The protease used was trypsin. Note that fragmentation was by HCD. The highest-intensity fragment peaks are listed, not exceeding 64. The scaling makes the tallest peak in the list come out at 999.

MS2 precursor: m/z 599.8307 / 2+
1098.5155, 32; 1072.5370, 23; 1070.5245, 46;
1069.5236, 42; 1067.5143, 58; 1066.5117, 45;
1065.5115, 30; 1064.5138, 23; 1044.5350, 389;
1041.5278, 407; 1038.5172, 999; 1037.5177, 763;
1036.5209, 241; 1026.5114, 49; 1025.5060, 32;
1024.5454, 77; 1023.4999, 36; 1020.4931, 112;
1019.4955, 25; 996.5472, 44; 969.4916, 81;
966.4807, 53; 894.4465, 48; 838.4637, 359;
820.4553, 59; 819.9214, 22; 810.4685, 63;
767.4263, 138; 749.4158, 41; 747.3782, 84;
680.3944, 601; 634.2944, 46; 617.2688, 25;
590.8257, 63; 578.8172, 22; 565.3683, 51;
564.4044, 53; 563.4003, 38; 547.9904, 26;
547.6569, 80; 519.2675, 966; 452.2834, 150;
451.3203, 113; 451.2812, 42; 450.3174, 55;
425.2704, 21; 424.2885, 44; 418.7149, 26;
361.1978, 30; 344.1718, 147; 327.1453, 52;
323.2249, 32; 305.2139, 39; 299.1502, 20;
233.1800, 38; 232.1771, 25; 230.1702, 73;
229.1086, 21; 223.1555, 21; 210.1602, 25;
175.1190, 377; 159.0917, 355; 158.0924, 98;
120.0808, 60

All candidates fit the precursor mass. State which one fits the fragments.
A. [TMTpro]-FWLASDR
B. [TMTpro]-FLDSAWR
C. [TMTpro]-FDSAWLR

Best fit: B
b and y ions that find a matching peak: 4 for A, 11 for B and 4 for C.

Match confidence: confident
Peak annotations: immonium F 120.0808, y1-NH3 158.0924, immonium W 159.0917, y1 175.1190, intact tag 305.2139, y2-NH3 344.1718, y2 361.1978, a1 424.2885, b1 452.2834, y4 519.2675, b2 565.3683, precursor-H2O++ 590.8257, y5-NH3 617.2688, y5 634.2944, b3 680.3944, y6 747.3782, b4-H2O 749.4158, b4 767.4263, a5 810.4685, b5-H2O 820.4553, b5 838.4637, a6 996.5472, b6 1024.5454